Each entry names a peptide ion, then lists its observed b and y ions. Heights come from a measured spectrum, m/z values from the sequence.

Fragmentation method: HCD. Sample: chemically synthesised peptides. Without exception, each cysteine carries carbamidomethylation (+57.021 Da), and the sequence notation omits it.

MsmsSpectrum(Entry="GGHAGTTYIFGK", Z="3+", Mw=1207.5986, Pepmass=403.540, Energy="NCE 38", moz=np.array([147.113, 204.134, 232.647, 252.109, 323.146, 351.203, 380.168, 464.287, 481.215, 582.263, 627.350, 745.326]), intensity=np.array([34, 100, 1, 46, 25, 84, 14, 23, 9, 7, 4, 1]), ann=["y1", "y2", "y4 2+", "b3", "b4", "y3", "b5", "y4", "b6", "b7", "y5", "b8"])

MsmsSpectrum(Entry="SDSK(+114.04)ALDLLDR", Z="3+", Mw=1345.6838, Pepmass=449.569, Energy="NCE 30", moz=np.array([175.119, 203.066, 258.661, 290.098, 290.146, 316.174, 403.230, 516.314, 572.820, 603.273, 631.341, 716.357, 744.425, 815.462, 831.384]), intensity=np.array([44, 26, 6, 2, 32, 3, 81, 61, 8, 18, 100, 4, 20, 26, 13]), ann=["y1", "b2", "y4 2+", "b3", "y2", "y5 2+", "y3", "y4", "y9 2+", "b5", "y5", "b6", "y6", "y7", "b7"])

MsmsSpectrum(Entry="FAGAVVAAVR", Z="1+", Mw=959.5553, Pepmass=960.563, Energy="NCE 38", moz=np.array([175.119, 219.113, 274.187, 276.134, 345.224, 347.171, 416.262, 446.240, 515.330, 545.308, 614.398, 616.345, 685.436, 687.382, 742.457, 786.451, 813.494]), intensity=np.array([70, 20, 9, 79, 9, 100, 12, 55, 7, 12, 4, 9, 1, 5, 2, 1, 4]), ann=["y1", "b2", "y2", "b3", "y3", "b4", "y4", "b5", "y5", "b6", "y6", "b7", "y7", "b8", "y8", "b9", "y9"])

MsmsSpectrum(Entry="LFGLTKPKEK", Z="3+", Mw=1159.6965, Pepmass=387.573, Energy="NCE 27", moz=np.array([147.113, 251.155, 261.160, 276.155, 318.181, 365.727, 404.250, 422.269, 450.779, 501.303, 524.313, 629.398, 730.446, 843.530, 900.551]), intensity=np.array([7, 1, 7, 3, 4, 8, 1, 7, 100, 24, 83, 7, 15, 2, 2]), ann=["y1", "y4 2+", "b2", "y2", "b3", "y6 2+", "y3", "y7 2+", "y8 2+", "y4", "y9 2+", "y5", "y6", "y7", "y8"])

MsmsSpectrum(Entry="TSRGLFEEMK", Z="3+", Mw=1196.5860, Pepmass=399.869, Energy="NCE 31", moz=np.array([147.113, 189.087, 258.150, 278.153, 345.188, 402.210, 407.196, 505.260, 515.294, 536.238, 548.776, 662.362, 683.307, 791.405, 920.447]), intensity=np.array([100, 2, 5, 82, 12, 22, 17, 3, 70, 46, 38, 23, 21, 20, 3]), ann=["y1", "b2", "b5 2+", "y2", "b3", "b4", "y3", "y8 2+", "b5", "y4", "y9 2+", "b6", "y5", "b7", "b8"])

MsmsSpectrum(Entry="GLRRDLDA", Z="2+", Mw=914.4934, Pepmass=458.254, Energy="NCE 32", moz=np.array([171.113, 205.082, 242.161, 299.675, 327.214, 356.217, 373.201, 413.730, 589.294]), intensity=np.array([3, 13, 3, 61, 2, 9, 1, 100, 5]), ann=["b2", "y2", "b4 2+", "b5 2+", "b3", "b6 2+", "y6 2+", "b7 2+", "y5"])

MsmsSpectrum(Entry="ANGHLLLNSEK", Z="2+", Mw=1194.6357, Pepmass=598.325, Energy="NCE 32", moz=np.array([147.113, 186.087, 243.109, 276.155, 363.187, 380.168, 460.751, 477.274, 493.252, 505.785, 562.807, 590.314, 606.336, 703.398, 719.420, 816.483, 833.463, 920.495, 953.541, 1010.563, 1049.537]), intensity=np.array([43, 17, 6, 12, 28, 44, 3, 51, 41, 49, 41, 70, 34, 97, 23, 100, 12, 8, 14, 22, 8]), ann=["y1", "b2", "b3", "y2", "y3", "b4", "b9 2+", "y8 2+", "b5", "y9 2+", "y10 2+", "y5", "b6", "y6", "b7", "y7", "b8", "b9", "y8", "y9", "b10"])

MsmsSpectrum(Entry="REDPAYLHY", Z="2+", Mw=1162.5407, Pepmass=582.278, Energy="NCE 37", moz=np.array([182.081, 286.151, 319.140, 401.178, 432.224, 491.741, 498.231, 569.268, 732.331, 763.377, 845.415, 982.474, 1007.447]), intensity=np.array([2, 4, 50, 100, 3, 2, 4, 42, 91, 4, 69, 1, 1]), ann=["y1", "b2", "y2", "b3", "y3", "b8 2+", "b4", "b5", "b6", "y6", "b7", "b8", "y8"])

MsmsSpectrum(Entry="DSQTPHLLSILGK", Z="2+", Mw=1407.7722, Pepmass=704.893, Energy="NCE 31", moz=np.array([147.113, 203.066, 204.134, 317.218, 331.125, 430.302, 432.173, 440.784, 489.311, 517.334, 539.835, 603.864, 630.419, 647.380, 666.284, 743.503, 779.368, 880.561, 892.452, 977.614, 979.484, 1078.662, 1092.568, 1205.652, 1262.674]), intensity=np.array([14, 6, 47, 26, 15, 5, 26, 15, 36, 16, 10, 6, 17, 18, 7, 17, 11, 13, 13, 100, 12, 19, 10, 13, 5]), ann=["y1", "b2", "y2", "y3", "b3", "y4", "b4", "y8 2+", "y9 2+", "y5", "y10 2+", "y11 2+", "y6", "y12 2+", "b6", "y7", "b7", "y8", "b8", "y9", "b9", "y10", "b10", "b11", "b12"])

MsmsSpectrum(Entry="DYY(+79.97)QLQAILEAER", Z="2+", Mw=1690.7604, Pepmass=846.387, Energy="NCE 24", moz=np.array([175.119, 279.098, 304.162, 375.199, 504.241, 522.127, 617.325, 650.186, 707.342, 730.409, 763.270, 801.446, 891.328, 929.505, 962.366, 1042.589, 1075.450, 1170.648, 1188.534, 1317.576, 1413.677]), intensity=np.array([16, 13, 17, 33, 53, 33, 86, 46, 6, 61, 47, 87, 19, 100, 37, 47, 38, 34, 15, 6, 6]), ann=["y1", "b2", "y2", "y3", "y4", "b3", "y5", "b4", "y11 2+", "y6", "b5", "y7", "b6", "y8", "b7", "y9", "b8", "y10", "b9", "b10", "y11"])

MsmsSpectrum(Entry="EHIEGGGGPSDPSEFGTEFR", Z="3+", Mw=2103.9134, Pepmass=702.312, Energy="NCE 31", moz=np.array([175.119, 226.119, 267.109, 322.187, 369.164, 380.193, 451.230, 461.207, 509.235, 535.251, 552.278, 566.257, 609.299, 623.278, 713.318, 737.321, 756.367, 885.410, 921.406, 972.442, 1036.433, 1069.495, 1184.522, 1271.554]), intensity=np.array([27, 7, 40, 35, 4, 32, 8, 8, 18, 53, 16, 11, 81, 15, 4, 71, 91, 49, 12, 60, 49, 100, 8, 5]), ann=["y1", "y3 2+", "b2", "y2", "b8 2+", "b3", "y3", "b10 2+", "b4", "y9 2+", "y4", "b5", "y5", "b6", "y13 2+", "b8", "y6", "y7", "b10", "y8", "b11", "y9", "y10", "y11"])

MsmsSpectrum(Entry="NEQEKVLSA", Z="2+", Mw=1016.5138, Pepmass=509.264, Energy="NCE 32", moz=np.array([177.087, 244.093, 290.171, 315.148, 364.682, 372.151, 387.721, 389.239, 464.740, 501.194, 517.334, 629.289, 646.377, 728.357, 774.436, 841.441, 903.478, 928.473]), intensity=np.array([100, 33, 7, 1, 1, 16, 1, 1, 1, 19, 17, 12, 23, 46, 24, 24, 3, 2]), ann=["y2", "b2", "y3", "b5 2+", "b6 2+", "b3", "y7 2+", "y4", "b8 2+", "b4", "y5", "b5", "y6", "b6", "y7", "b7", "y8", "b8"])

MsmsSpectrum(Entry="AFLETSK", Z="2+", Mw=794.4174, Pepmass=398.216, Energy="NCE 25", moz=np.array([147.113, 219.113, 234.145, 289.163, 332.197, 335.193, 362.697, 464.235, 577.319, 724.388]), intensity=np.array([2, 24, 6, 3, 2, 15, 8, 20, 100, 13]), ann=["y1", "b2", "y2", "y5 2+", "b3", "y3", "y6 2+", "y4", "y5", "y6"])

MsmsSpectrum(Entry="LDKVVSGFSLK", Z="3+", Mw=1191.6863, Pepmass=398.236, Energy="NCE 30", moz=np.array([147.113, 229.118, 247.652, 260.197, 319.679, 347.229, 357.213, 456.282, 482.795, 494.297, 540.308, 551.319, 555.350, 638.351, 699.404, 737.419, 836.488]), intensity=np.array([41, 9, 6, 26, 2, 52, 11, 43, 11, 23, 19, 57, 5, 100, 3, 74, 54]), ann=["y1", "b2", "y4 2+", "y2", "y6 2+", "y3", "b3", "b4", "y9 2+", "y4", "y10 2+", "y5", "b5", "y6", "b7", "y7", "y8"])